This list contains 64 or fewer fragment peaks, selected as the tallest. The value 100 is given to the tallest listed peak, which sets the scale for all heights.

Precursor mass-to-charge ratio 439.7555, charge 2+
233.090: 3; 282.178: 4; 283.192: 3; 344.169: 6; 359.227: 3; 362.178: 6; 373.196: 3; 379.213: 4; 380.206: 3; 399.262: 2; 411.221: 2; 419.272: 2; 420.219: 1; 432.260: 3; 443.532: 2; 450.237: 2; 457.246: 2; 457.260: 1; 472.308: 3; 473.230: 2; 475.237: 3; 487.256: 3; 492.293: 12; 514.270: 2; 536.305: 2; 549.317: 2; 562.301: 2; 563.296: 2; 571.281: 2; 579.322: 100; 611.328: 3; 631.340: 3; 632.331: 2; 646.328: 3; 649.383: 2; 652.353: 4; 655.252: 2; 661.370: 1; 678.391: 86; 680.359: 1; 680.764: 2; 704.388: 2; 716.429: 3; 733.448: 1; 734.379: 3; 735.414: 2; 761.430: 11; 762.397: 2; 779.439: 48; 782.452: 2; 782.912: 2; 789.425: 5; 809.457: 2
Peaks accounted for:
282.178,b3-H2O
362.178,y3-NH3
379.213,y3
492.293,y4
562.301,y5-NH3
579.322,y5
661.370,y6-NH3
678.391,y6
704.388,b7
761.430,y7-H2O
779.439,y7
Match: VTVSIFGR
ID confidence: 99%
Modifications: none
Mass error: -6.5 ppm
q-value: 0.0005
Source protein: Transcription termination/antitermination protein NusG (nusG, A0A0H3CCY8)
Organism: Caulobacter vibrioides
Neutral mass: 877.496 Da

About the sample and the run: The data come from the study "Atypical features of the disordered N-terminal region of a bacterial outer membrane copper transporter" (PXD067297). The sample material stems from Caulobacter vibrioides NA1000. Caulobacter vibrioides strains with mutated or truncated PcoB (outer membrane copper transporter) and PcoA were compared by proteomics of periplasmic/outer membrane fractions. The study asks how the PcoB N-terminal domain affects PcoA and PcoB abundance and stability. Sample details: strain: NA1000; medium: PYE. Proteolysis: trypsin. The measurements were made on timsTOF Pro.